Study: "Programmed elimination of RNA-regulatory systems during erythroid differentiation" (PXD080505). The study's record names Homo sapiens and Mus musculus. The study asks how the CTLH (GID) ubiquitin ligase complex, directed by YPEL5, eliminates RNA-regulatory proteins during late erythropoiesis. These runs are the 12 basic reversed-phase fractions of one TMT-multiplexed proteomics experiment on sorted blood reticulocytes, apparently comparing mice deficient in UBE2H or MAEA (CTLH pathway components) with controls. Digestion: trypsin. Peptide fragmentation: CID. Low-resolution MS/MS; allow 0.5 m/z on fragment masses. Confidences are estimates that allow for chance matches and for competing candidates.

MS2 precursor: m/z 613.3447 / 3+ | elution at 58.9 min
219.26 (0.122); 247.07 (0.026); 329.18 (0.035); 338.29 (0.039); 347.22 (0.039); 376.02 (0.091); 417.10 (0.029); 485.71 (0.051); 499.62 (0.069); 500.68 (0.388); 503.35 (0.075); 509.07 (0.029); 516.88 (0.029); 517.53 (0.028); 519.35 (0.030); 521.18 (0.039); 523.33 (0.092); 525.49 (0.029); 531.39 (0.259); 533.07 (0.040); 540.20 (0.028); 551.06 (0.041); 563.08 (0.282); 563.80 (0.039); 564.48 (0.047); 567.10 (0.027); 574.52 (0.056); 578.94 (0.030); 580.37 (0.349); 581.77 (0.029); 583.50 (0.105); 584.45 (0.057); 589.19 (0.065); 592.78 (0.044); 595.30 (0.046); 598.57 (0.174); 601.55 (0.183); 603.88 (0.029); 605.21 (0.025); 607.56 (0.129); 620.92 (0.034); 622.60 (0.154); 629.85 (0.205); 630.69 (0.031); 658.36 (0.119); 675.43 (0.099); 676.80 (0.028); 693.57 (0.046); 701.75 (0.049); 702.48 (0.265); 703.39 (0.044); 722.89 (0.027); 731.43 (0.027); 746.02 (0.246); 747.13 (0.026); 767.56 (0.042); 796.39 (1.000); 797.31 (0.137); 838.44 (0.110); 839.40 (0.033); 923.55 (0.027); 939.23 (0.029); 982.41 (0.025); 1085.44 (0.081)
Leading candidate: FVTSC(+57.02)SRPPLLGFK(+229.16) (99%)
Formula: C82[13C]4H137N20[15N]O21S
Cleavages seen: 10 of 13
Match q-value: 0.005
Residues the ladder does not order: F1-V2
Fragment matches:
m/z 219.26: a2
m/z 247.07: b2
m/z 376.02: y1
m/z 500.68: y7(2+)
m/z 516.88: b9(2+)
m/z 523.33: y2
m/z 531.39: y12(3+)
m/z 578.94: y8(2+)
m/z 580.37: y3
m/z 595.30: b5
m/z 607.56: precursor-H2O(3+)
m/z 622.60: y9(2+)
m/z 629.85: b11(2+)
m/z 658.36: b12(2+)
m/z 675.43: y4-H2O
m/z 702.48: y10(2+)
m/z 746.02: y11(2+)
m/z 796.39: y12(2+)
m/z 838.44: b7
m/z 839.40: b7 M+1